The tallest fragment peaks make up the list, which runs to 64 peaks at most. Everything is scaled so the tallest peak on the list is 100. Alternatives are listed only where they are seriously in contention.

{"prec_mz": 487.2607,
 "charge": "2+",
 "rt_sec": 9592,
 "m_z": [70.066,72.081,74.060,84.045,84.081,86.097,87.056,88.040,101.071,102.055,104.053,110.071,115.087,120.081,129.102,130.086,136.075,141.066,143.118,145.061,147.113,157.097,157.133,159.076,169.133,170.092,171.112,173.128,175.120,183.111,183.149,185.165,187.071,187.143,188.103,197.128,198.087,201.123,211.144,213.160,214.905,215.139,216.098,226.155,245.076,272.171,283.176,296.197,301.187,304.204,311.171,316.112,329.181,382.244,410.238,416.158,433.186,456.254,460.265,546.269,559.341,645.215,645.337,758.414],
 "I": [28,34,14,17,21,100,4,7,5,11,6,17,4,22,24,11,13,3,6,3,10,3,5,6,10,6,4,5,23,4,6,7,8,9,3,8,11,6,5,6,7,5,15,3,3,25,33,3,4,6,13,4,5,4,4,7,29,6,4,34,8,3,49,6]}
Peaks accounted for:
175.120: y1 +R
433.186: y3 +PC[Carboxymethyl]
546.269: y4 +L
645.337: y5 +V
758.414: y6 +I
216.098: b3 +GGT
329.181: b4 +I
416.158: y3-NH3
198.087: b3-H2O
311.171: b4-H2O
410.238: b5-H2O
87.056: a2
188.103: a3
301.187: a4
141.066: GT-H2O internal
159.076: GT internal
183.149: LP-CO internal
185.165: IV-CO internal
187.143: TI-CO internal
197.128: TI-H2O internal
211.144: LP internal
213.160: IV internal
215.139: TI internal
70.066: P immonium
72.081: V immonium
74.060: T immonium
86.097: L/I immonium
Candidate: GGTIVLPC[Carboxymethyl]R
Confidence: high, 99%
PTMs: carboxymethylation on C8 | Formula: C41H72N12O13S | Error: +0.6 ppm | Matched intensity: 57% | Order not shown by the fragments: G1-T3, P7-C8

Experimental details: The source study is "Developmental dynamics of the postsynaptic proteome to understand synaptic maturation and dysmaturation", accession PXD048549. The study covers Callithrix jacchus and Mus musculus. Sample details: health: normal; time: adult; extract: postsynaptic density fraction. The proteins were cleaved with trypsin. The peptide ions were fragmented by HCD; the mass spectrometer was Q Exactive HF-X.